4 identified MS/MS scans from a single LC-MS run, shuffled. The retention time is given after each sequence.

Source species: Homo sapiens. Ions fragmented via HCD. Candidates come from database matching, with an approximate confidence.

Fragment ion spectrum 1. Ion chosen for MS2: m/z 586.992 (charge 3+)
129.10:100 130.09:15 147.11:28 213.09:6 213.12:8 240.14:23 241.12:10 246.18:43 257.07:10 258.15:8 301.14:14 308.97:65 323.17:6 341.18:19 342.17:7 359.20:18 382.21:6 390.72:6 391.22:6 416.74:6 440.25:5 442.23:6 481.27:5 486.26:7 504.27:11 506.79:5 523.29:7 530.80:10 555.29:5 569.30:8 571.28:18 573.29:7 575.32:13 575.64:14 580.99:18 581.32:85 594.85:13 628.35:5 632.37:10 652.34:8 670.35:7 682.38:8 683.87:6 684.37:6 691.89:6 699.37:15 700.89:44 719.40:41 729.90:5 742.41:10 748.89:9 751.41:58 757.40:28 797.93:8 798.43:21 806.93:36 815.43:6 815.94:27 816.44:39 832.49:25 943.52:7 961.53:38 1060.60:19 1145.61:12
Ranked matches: {"KETPDKVELSKEEVK": "99%"}
Explained peaks: y1-H2O = 129.10 | y1-NH3 = 130.09 | y1 = 147.11 | internal-PD = 213.09 | b2-H2O = 240.14 | b2-NH3 = 241.12 | y2 = 246.18 | b2 = 258.15 | b3-H2O = 341.18 | b3-NH3 = 342.17 | b3 = 359.20 | b7-H2O^2 = 390.72 | y7^2 = 416.74 | internal-PDKV = 440.25 | internal-TPDK = 442.23 | y8^2 = 481.27 | y4-H2O = 486.26 | y4 = 504.27 | y9^2 = 530.80 | internal-PDKVE = 569.30 | b5 = 571.28 | precursor-H2O^3 = 580.99 | precursor-NH3^3 = 581.32 | y10^2 = 594.85 | b11^2 = 628.35 | y5 = 632.37 | b12-H2O^2 = 683.87 | b12-H2O^2 M+1 = 684.37 | y12-H2O^2 = 691.89 | b6 = 699.37 | y12^2 = 700.89 | y6 = 719.40 | y13-H2O^2 = 742.41 | y13^2 = 751.41 | b13^2 = 757.40 | b14-H2O^2 = 797.93 | b14^2 = 806.93 | y14^2 = 815.94 | y14^2 M+1 = 816.44 | y7 = 832.49 | y8-H2O = 943.52 | y8 = 961.53 | y9 = 1060.60
Recorded at 25.3 min

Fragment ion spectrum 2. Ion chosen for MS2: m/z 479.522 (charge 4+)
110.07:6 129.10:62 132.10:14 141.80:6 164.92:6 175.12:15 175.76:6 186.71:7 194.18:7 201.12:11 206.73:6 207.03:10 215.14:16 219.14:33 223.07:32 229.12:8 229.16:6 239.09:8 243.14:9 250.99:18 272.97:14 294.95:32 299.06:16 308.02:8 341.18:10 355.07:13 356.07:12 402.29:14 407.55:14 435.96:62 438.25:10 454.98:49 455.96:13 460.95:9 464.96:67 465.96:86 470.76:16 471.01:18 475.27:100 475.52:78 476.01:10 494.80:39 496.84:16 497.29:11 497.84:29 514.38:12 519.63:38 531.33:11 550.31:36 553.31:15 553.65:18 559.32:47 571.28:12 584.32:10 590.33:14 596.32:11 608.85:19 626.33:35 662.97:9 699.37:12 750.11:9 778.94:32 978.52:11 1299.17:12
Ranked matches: {"KETPDKVELSKEEVKR": "99%"}
Explained peaks: y1 = 175.12 | b3-H2O = 341.18 | y3 = 402.29 | y7^2 = 438.25 | precursor-NH3^4 = 475.27 | precursor-NH3^4 M+1 = 475.52 | y8^2 = 494.80 | y13^3 = 519.63 | y4 = 531.33 | y9-H2O^2 = 550.31 | y14^3 = 553.31 | y14^3 M+1 = 553.65 | y9^2 = 559.32 | b5 = 571.28 | y15^3 = 596.32 | y10^2 = 608.85 | b6 = 699.37 | y13^2 = 778.94
Recorded at 61.8 min

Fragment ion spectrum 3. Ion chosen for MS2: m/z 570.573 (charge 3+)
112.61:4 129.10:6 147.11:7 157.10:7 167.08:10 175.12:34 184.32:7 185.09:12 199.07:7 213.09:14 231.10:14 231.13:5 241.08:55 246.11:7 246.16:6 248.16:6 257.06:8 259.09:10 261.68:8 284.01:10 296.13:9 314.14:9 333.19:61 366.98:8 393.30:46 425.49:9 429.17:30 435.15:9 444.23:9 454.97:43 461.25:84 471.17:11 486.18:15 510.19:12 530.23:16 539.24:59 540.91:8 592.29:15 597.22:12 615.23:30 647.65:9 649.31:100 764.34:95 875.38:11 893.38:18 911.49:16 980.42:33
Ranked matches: {"EEETGSPSEDGMQSAR": "99%"}
Explained peaks: internal-SP-CO = 157.10 | internal-SP-H2O = 167.08 | y1 = 175.12 | internal-SP = 185.09 | a2 = 231.10 | b2-H2O = 241.08 | internal-TGS = 246.11 | y2 = 246.16 | b2 = 259.09 | internal-PSE-H2O = 296.13 | internal-PSE = 314.14 | y3 = 333.19 | internal-PSED = 429.17 | y4-NH3 = 444.23 | y4 = 461.25 | b4-H2O = 471.17 | internal-PSEDG = 486.18 | y10-H2O^2 = 530.23 | y10^2 = 539.24 | y5 = 592.29 | b6-H2O = 615.23 | y6 = 649.31 | y7 = 764.34 | y8-H2O = 875.38 | y8 = 893.38 | y9 = 980.42
Recorded at 24.3 min

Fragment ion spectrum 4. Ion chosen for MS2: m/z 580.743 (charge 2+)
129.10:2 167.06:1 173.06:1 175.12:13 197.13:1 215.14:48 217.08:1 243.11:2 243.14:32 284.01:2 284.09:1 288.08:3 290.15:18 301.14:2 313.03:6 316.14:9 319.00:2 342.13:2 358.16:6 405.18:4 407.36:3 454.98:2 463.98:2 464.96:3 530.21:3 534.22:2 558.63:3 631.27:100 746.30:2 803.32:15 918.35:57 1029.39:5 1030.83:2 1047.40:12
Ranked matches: {"LEDGDPEDDR": "99%"}
Explained peaks: internal-DG = 173.06 | y1 = 175.12 | a2 = 215.14 | b2 = 243.14 | internal-DGD = 288.08 | y2 = 290.15 | y5^2 = 316.14 | internal-DPE = 342.13 | b3 = 358.16 | y3 = 405.18 | b5 = 530.21 | y4 = 534.22 | y5 = 631.27 | y6 = 746.30 | y7 = 803.32 | y8 = 918.35 | y9-H2O = 1029.39 | y9 = 1047.40
Recorded at 23.3 min